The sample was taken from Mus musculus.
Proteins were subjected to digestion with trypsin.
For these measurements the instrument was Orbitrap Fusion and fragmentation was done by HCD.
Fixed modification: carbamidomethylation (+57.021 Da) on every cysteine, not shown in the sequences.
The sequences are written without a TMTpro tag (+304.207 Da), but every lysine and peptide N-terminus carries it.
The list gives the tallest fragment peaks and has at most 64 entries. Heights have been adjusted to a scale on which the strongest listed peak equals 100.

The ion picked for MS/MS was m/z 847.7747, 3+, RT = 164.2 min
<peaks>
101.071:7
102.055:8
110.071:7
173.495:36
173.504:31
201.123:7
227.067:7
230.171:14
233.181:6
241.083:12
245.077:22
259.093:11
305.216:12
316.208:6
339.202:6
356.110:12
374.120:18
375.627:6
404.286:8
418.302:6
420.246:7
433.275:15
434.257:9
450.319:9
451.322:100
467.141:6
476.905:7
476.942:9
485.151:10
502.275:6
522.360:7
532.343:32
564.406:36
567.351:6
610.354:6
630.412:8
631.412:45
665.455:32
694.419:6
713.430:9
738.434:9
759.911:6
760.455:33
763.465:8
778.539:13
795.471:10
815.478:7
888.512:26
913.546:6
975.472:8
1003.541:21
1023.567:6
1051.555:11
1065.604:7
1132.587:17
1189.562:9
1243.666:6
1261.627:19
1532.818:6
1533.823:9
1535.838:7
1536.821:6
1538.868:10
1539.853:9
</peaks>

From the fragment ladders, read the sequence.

Precursor neutral mass is 2540.302 Da (m/z 847.7747, charge state 3+).

With water plus a proton (19.018) as the starting point, the y ladder from the C-terminus reads:
y1 451.322: +432.304 = K(+304.21)
y2 564.406: +113.084 = L/I
y3 665.455: +101.049 = T
y4 778.539: +113.084 = L/I
What remains between the final y ion and the whole peptide (MH+)? 1762.77 = an unread stretch

With a proton (1.007) as the starting point, the b ladder from the N-terminus reads:
b1 433.275: +432.268 = Q with the terminal +304.21
b2 532.343: +99.068 = V
b3 631.412: +99.069 = V
b4 760.455: +129.043 = E
b5 888.512: +128.057 = Q
b6 1003.541: +115.029 = D
b7 1132.587: +129.046 = E
b8 1261.627: +129.040 = E

From b 1261.627, y 778.539 and the neutral mass: 502.15 = an unread stretch

Sequence with mass gaps: QVVEQDEE[gap 502.15]LTLK. Mass does not tell L from I, so L stands for either.

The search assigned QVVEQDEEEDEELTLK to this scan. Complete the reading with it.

Gap 502.15 -> EDEE (502.155)
Calculated mass 2540.299 Da; observed 2540.302 Da.

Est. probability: 99%
Peaks accounted for:
mz,ion
101.07,imm Q
102.06,imm E
227.07,int. DE-H2O
241.08,int. EE-H2O
245.08,int. DE
259.09,int. EE
305.22,whole tag
356.11,int. DEE-H2O
374.12,int. DEE
433.28,b1
451.32,y1
532.34,b2
564.41,y2
631.41,b3
665.46,y3
760.46,b4
778.54,y4
888.51,b5
1003.54,b6
1132.59,b7
1261.63,b8